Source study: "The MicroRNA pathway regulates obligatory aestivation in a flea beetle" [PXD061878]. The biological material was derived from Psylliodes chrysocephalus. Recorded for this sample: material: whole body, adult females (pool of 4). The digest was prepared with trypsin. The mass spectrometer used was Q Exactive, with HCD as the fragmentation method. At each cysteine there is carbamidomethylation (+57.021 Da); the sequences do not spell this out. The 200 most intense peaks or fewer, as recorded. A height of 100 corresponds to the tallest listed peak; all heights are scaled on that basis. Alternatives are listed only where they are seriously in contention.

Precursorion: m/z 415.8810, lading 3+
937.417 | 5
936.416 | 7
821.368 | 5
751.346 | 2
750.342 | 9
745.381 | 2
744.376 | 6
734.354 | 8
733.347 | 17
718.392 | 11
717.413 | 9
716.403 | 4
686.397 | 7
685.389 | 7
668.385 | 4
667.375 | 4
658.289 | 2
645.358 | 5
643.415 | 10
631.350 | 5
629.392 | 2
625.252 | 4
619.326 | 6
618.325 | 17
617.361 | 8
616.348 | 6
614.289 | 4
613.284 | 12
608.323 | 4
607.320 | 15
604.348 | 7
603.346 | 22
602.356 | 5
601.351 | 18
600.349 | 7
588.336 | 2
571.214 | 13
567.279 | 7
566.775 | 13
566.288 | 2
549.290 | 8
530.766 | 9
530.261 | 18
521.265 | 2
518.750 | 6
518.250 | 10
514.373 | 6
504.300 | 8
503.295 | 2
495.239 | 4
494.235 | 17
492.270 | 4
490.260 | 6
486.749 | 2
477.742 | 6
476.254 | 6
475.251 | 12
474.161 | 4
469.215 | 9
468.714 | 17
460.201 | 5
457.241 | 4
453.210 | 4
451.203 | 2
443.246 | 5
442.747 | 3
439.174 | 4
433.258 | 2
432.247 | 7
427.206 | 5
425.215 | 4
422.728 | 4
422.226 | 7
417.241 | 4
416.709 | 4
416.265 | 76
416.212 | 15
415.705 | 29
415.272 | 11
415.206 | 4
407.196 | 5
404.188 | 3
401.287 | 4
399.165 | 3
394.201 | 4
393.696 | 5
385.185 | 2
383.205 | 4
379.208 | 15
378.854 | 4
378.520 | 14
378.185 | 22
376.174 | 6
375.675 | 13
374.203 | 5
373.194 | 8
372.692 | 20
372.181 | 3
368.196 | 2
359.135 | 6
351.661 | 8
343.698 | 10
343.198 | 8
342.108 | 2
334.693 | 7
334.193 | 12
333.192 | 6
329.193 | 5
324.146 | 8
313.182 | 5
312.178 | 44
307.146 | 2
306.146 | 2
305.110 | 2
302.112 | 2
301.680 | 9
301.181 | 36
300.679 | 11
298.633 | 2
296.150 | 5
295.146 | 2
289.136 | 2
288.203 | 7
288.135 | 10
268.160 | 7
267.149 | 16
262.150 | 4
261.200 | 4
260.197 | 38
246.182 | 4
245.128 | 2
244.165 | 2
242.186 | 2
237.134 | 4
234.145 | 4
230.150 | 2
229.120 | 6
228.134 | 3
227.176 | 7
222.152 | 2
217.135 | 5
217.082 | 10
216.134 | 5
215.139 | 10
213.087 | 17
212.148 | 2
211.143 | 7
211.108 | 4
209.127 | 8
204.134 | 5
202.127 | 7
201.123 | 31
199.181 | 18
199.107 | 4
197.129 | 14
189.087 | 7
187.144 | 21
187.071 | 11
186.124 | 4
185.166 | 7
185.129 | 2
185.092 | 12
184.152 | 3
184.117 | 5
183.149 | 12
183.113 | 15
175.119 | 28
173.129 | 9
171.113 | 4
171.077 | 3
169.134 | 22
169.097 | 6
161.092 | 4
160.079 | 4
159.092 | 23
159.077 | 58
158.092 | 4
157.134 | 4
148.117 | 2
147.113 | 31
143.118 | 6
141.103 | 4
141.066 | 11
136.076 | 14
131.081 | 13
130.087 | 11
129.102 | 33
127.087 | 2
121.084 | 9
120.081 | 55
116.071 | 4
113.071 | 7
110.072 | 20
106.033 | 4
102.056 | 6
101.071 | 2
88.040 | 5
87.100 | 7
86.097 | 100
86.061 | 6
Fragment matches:
mz,ion
175.119,y1
312.178,y2
427.206,y3
613.284,y4
750.342,y5
375.675,y5²⁺
936.416,y6
468.714,y6²⁺
518.250,y7²⁺
566.775,y8²⁺
378.185,y8³⁺
211.143,b2
158.092,y1-NH3
298.633,y4-NH3²⁺
460.201,y6-NH3²⁺
183.149,a2
383.205,internal PVW
439.174,internal HWD
625.252,internal WHWD
821.368,internal PVWHWD
86.097,imm. L/I
88.040,imm. D
110.072,imm. H
159.092,imm. W
87.100,imm. L/I 13C
184.152,a2 13C
212.148,b2 13C
313.182,y2 13C
376.174,y5²⁺ 13C
378.520,y8³⁺ 13C
378.854,y8³⁺ 13C2
469.215,y6²⁺ 13C
518.750,y7²⁺ 13C
567.279,y8²⁺ 13C
614.289,y4 13C
751.346,y5 13C
937.417,y6 13C
Peptide matches:
1. IPVWHWDHR	0.99
Mods: none
Chemical formula: C60H80N18O12
Monoisotopic mass: 1244.6203 Da
Precursor error: +0.7 ppm
Source protein: BPTI/Kunitz inhibitor domain-containing protein (PSYICH_LOCUS5686, A0A9P0GCV4)
Position in protein: 45-53
Neutral mass: 1244.621 Da
Order not shown by the fragments: none